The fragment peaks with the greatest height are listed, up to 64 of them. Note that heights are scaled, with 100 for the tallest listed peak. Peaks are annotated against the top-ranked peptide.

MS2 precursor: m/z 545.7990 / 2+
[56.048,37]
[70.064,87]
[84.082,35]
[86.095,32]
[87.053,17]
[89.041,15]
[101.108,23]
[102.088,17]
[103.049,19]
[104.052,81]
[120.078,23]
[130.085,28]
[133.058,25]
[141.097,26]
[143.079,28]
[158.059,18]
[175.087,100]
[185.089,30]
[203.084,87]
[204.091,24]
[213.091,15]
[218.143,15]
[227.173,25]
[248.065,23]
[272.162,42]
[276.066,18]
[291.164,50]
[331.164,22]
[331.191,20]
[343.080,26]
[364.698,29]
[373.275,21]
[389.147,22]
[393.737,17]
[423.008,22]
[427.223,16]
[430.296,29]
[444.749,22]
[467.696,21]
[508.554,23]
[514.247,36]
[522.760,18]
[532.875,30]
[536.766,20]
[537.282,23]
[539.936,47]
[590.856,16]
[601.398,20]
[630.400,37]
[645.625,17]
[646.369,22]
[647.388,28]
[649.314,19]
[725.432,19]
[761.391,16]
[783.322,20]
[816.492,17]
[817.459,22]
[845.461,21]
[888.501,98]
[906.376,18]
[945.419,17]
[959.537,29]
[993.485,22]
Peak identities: 373.275 [y3+ +LLK], 601.398 [y5+ +LD], 817.459 [y7+ +DT], 888.501 [y8+ +A], 444.749 [y8++], 959.537 [y9+ +A], 203.084 [b2+ +MA], 389.147 [b4+ +AD], 130.085 [y1-NH3+], 175.087 [a2+], 537.282 [parent-NH3++], 86.095 [imm L/I], 101.108 [imm K], 104.052 [imm M]
Proposed peptide: MAADTLDLLK
Assignment confidence: 90%
Close rivals: none close
Elemental formula: C47H83N11O16S | Precursor error: +8.7 ppm | Backbone bonds with an ion: 6 of 9 | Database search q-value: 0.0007 | Source protein: ATP phosphoribosyltransferase (L484_018444, W9QK95)

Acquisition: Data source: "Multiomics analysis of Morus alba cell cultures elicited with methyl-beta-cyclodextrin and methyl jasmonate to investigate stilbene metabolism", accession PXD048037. This sample is of Morus alba origin. Cleavage enzyme: trypsin. Acquired on 6550 iFunnel Q-TOF LC/MS with CID.